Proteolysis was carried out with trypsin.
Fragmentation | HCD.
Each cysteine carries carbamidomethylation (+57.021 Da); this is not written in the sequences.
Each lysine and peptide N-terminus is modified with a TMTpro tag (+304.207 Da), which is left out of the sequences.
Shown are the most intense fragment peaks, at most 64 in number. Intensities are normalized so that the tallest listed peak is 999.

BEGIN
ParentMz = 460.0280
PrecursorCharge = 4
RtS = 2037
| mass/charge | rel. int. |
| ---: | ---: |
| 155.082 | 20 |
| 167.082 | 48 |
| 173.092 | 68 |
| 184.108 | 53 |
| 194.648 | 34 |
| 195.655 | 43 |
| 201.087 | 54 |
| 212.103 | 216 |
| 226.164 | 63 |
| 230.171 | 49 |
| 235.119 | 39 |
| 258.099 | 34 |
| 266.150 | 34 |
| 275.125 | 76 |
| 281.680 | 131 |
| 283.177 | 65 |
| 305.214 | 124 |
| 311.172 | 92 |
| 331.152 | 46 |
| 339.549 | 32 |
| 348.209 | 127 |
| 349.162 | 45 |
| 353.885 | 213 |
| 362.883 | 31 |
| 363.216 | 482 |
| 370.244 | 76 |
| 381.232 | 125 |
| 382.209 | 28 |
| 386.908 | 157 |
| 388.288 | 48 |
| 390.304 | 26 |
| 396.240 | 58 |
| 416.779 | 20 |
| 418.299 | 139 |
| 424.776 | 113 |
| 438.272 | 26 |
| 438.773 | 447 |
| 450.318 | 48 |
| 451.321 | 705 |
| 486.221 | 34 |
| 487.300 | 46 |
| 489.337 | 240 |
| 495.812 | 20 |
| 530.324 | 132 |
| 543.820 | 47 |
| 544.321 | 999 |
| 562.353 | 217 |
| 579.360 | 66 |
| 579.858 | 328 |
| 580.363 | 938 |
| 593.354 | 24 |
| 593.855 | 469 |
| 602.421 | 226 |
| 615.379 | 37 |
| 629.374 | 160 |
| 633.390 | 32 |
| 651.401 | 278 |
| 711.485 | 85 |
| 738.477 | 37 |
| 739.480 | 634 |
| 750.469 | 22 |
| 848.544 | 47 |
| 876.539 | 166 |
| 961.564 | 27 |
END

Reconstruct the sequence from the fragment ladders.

In neutral form, the 4+ precursor at m/z 460.0280 has a mass of 1836.083 Da.

Take water plus a proton (19.018) as the start and read the y series from the C-terminus:
y1 451.321: +432.303 = K(+304.21)
y2 580.363: +129.042 = E
y3 651.401: +71.038 = A
y4 750.469: +99.068 = V
y6 961.564: +211.095 = possibly N + P (order not shown)
Last y ion to whole peptide (MH+): 875.53 = an unresolved gap

In the b series, reading runs from the N-terminus and begins at a proton (1.007):
b1 418.299: +417.292 = L/I with the terminal +304.21
b2 489.337: +71.038 = A
b3 602.421: +113.084 = L/I
b4 739.480: +137.059 = H
b5 876.539: +137.059 = H

Sequence with mass gaps: LALHH[gap 211.095]VAEK. Any L could be I.

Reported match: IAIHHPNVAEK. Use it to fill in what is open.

211.095 = PN (calculated 211.096)
Its calculated mass is 1836.087 Da, and the precursor gives 1836.083.

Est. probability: 0.99
Marked peaks: 451.32 is y1 +K | 226.16 is y1++ | 580.36 is y2 +E | 651.40 is y3 +A | 750.47 is y4 +V | 961.56 is y6 +PN | 418.30 is b1 +I | 489.34 is b2 +A | 602.42 is b3 +I | 739.48 is b4 +H | 370.24 is b4++ | 876.54 is b5 +H | 438.77 is b5++ | 487.30 is b6++ +P | 544.32 is b7++ +N | 363.22 is b7+++ | 593.86 is b8++ +V | 396.24 is b8+++ | 629.37 is b9++ +A | 562.35 is y2-H2O | 281.68 is y2-H2O++ | 633.39 is y3-H2O | 390.30 is a1 | 711.49 is a4 | 848.54 is a5 | 173.09 is internal-AE-CO | 184.11 is internal-PN-CO | 201.09 is internal-AE | 212.10 is internal-PN | 235.12 is internal-HP | 275.13 is internal-HH | 311.17 is internal-PNV | 349.16 is internal-HPN | 382.21 is internal-PNVA | 486.22 is internal-HHPN | 305.21 is cleaved tag